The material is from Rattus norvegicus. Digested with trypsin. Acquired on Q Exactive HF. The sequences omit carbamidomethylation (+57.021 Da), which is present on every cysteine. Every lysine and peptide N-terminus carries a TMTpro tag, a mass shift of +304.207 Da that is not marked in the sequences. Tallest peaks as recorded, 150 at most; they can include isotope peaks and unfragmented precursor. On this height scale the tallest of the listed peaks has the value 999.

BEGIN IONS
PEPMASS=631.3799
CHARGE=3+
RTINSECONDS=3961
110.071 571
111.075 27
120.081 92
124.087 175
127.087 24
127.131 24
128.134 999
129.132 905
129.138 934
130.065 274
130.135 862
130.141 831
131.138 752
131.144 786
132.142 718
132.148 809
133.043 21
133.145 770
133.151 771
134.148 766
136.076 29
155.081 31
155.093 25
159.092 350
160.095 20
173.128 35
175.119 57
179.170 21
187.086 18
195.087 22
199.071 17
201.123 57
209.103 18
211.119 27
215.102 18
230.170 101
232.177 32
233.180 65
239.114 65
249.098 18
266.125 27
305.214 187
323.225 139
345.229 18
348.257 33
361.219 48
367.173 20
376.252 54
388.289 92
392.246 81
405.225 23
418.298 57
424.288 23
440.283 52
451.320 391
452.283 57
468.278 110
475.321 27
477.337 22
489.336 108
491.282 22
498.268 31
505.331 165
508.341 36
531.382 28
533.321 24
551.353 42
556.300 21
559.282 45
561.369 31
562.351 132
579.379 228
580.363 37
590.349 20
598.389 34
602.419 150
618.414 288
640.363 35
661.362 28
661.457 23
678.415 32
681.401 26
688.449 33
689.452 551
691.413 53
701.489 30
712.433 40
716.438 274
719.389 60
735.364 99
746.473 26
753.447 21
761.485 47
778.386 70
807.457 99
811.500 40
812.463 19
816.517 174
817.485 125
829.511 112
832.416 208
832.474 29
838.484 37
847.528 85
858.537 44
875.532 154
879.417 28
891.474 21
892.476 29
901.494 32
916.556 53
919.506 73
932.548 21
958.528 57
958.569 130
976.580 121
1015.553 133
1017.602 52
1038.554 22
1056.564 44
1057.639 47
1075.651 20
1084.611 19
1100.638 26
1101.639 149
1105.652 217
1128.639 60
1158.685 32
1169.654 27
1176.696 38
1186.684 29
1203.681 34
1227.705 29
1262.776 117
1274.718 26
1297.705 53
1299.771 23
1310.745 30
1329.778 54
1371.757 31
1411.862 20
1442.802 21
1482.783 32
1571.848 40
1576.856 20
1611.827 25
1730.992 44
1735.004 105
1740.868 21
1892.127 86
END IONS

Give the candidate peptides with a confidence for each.
SILAWTVTHQK
Certainty: confident
Alternative assignments: none in contention

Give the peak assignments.
immonium H	110.071
immonium H isotope	111.075
reporter ion	127.131
reporter ion	128.134
reporter ion	129.132
reporter ion	129.138
reporter ion	130.135
reporter ion	130.141
reporter ion	131.138
reporter ion	131.144
reporter ion	132.142
reporter ion	132.148
reporter ion	133.145
reporter ion	133.151
reporter ion	134.148
immonium W	159.092
immonium W isotope	160.095
int TV-CO	173.128
int TV	201.123
int TH-CO	211.119
int TH	239.114
int HQ	266.125
tag ion	305.214
int THQ	367.173
b1	392.246
y1	451.320
a2	477.337
b2	505.331
y2-H2O	561.369
y2-NH3	562.351
y2	579.379
b3	618.414
a4	661.457
b4	689.452
y3	716.438
y4	817.485
b5	875.532
y5	916.556
b6-H2O	958.569
b6	976.580
y6	1017.602
b7-H2O	1057.639
b7	1075.651
b8-H2O	1158.685
b8	1176.696
y7	1203.681
y8	1274.718
precursor	1892.127
Probable co-eluting peptide: ILCFHGPPGVGK/3 at m/z 630.70, with y2 508.341, b2 531.382, b3 691.413, y5 761.485, b4 838.484, y6 858.537